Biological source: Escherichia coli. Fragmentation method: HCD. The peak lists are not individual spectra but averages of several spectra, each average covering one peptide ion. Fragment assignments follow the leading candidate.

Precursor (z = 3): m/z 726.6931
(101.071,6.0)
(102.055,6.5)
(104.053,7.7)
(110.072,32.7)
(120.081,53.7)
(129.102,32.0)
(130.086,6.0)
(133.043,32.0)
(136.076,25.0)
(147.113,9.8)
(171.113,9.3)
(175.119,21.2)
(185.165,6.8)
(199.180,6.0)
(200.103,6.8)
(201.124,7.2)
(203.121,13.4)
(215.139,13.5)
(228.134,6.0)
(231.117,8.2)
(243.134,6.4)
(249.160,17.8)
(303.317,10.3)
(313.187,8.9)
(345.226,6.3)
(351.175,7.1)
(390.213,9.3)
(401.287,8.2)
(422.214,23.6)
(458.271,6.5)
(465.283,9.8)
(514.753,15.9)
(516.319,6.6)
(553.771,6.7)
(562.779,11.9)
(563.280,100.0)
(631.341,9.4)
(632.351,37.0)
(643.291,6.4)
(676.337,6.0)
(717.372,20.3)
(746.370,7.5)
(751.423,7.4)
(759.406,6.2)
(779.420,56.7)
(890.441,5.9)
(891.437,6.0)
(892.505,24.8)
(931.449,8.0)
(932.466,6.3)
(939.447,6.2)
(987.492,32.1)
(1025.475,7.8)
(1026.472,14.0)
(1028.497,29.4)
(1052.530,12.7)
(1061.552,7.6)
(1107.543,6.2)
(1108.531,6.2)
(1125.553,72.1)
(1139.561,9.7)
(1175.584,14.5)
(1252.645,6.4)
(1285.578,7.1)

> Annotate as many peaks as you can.
y10(2+) 563.28
y10 1125.55
b7 779.42
imm(F) 120.08
b6 632.35
imm(H) 110.07
y9 1028.50
b8 892.51
b4 422.21
y1 175.12
y9(2+) 514.75
y5 631.34
b7(2+) 390.21
int. VA 171.11
y3 401.29
y8 931.45
y6 746.37
a7 751.42
b3 351.18
y4 516.32
y8 13C 932.47
y10-H2O 1107.54
y10-NH3 1108.53

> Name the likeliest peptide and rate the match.
HNVAPIFIC[+58.0055]PPNADDDLLR
P(correct): 0.99

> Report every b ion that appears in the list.
b3, b4, b6, b7 and b8.

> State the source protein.
Tryptophan synthase alpha chain (trpA, P0A877), residues 146 to 164.

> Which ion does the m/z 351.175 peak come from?
At m/z 351.175 the ion is b3, which denotes the first 3 residues (HNV), charge 1+.